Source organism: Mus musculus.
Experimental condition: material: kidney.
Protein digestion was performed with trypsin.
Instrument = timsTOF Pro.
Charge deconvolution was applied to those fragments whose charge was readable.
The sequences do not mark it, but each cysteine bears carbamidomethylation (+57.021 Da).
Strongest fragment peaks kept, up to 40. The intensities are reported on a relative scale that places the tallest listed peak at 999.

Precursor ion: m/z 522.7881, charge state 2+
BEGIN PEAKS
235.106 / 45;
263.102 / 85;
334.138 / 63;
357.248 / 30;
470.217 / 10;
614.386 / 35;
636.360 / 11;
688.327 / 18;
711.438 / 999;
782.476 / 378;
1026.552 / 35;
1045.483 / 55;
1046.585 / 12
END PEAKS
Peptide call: DFAPGK(lac)PLK (90%)
Modifications: lactylation on K6
Molecular formula: C49H77N11O14
Calculated monoisotopic mass: 1043.5651 Da
Mass error: -3.3 ppm
Share of listed intensity explained: 93%
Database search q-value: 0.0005
From protein: Aconitate hydratase, mitochondrial (Aco2, Q99KI0)
Organism: Mus musculus
Ions assigned: 235.106 is a2, 263.102 is b2, 334.138 is b3, 357.248 is y3, 614.386 is y5, 688.327 is b6, 711.438 is y6, 782.476 is y7